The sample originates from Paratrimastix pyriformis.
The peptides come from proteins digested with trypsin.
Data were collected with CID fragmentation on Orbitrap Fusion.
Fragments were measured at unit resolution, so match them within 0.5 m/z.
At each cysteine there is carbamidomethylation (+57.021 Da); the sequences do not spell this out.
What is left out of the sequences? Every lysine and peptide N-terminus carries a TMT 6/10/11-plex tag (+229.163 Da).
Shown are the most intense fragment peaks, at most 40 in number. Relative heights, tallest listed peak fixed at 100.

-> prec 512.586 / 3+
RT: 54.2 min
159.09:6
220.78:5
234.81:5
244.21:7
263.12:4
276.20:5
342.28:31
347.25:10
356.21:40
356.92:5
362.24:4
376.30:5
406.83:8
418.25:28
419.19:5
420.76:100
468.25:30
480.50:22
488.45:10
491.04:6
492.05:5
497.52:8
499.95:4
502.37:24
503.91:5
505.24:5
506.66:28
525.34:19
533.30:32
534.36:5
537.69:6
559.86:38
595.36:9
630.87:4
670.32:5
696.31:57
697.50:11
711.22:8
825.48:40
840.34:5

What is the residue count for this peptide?
11 residues in total.

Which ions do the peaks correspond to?
m/z 276.20: y2
m/z 347.25: y3
m/z 418.25: y4
m/z 533.30: y5
m/z 696.31: y6
m/z 825.48: y7
m/z 468.25: b2
m/z 234.81: b2(2+)
m/z 525.34: b3
m/z 263.12: b3(2+)
m/z 356.21: b4(2+)
m/z 840.34: b5
m/z 420.76: b5(2+)
m/z 502.37: b6(2+)
m/z 559.86: b7(2+)
m/z 595.36: b8(2+)
m/z 630.87: b9(2+)
m/z 159.09: immonium W
m/z 419.19: y4 iso1
m/z 534.36: y5 iso1
m/z 697.50: y6 iso1

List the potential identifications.
1. THGWEYDAATR, probability 99%

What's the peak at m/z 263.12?
It is b3(2+) at m/z 263.12: the first 3 residues (THG), charge 2+.